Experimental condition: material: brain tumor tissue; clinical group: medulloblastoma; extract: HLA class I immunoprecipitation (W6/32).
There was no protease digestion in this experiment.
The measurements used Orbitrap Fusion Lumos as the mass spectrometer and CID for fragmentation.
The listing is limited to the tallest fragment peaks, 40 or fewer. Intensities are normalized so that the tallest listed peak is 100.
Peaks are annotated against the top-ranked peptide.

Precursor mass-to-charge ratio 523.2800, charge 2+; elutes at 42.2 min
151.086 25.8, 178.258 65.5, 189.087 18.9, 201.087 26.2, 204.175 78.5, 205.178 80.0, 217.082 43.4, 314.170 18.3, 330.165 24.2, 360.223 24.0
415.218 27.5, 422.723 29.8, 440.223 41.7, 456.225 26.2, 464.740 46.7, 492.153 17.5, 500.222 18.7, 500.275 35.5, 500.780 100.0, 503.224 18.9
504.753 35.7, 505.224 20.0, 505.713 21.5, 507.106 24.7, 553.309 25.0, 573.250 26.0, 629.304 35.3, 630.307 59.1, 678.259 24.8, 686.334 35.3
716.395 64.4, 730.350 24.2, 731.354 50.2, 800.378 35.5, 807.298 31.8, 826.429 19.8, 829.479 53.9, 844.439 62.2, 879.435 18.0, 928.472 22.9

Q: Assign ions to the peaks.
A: a2 189.087, b2 217.082, b3 330.165, y3 360.223, b8-NH3^2 456.225, b8^2 464.740, b5 573.250, b6 686.334, y6 716.395, b7 800.378, y7 829.479, b8 928.472

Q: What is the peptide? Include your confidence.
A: {"SEIDQINKV": "99%"}
Probable second peptide in the scan: AELTPHQTF (2+, m/z 522.26): b2 201.087, b3 314.170, b4 415.218, y5 629.304, y6 730.350